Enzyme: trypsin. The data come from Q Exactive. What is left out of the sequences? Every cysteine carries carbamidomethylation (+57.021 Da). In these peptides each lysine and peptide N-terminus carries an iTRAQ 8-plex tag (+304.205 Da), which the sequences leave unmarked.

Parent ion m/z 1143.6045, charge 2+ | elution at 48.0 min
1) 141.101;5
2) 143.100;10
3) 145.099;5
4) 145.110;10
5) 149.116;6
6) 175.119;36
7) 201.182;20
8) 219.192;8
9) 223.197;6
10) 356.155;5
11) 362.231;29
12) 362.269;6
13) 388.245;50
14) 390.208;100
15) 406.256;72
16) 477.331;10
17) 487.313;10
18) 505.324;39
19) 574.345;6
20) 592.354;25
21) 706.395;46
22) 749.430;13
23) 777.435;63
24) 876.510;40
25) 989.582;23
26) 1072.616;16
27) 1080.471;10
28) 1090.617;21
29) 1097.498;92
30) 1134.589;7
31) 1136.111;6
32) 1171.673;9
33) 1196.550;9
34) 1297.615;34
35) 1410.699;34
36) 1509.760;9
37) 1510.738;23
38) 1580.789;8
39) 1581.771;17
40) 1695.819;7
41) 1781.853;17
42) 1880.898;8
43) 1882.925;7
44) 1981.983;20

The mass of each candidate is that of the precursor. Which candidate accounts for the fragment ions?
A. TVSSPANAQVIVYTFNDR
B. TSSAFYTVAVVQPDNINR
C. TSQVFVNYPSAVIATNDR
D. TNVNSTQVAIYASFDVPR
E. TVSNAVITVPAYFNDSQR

E
The b and y ions that match come to 6 for A, 2 for B, 2 for C, 2 for D and 16 for E.

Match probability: 0.99
Assigned peaks: 390.208 y3 | 1097.498 y9 | 406.256 b1 | 777.435 b5 | 706.395 b4 | 876.510 b6 | 505.324 b2 | 175.119 y1 | 1410.699 y12 | 1297.615 y11 | 592.354 b3 | 989.582 b7 | 1090.617 b8 | 1781.853 y16 | 1072.616 b8-H2O | 1080.471 y9-NH3 | 477.331 a2 | 487.313 b2-H2O | 1509.760 y13 | 1196.550 y10 | 1171.673 b9-H2O | 1880.898 y17 | 1580.789 y14 | 1134.589 p-H2O++ | 574.345 b3-H2O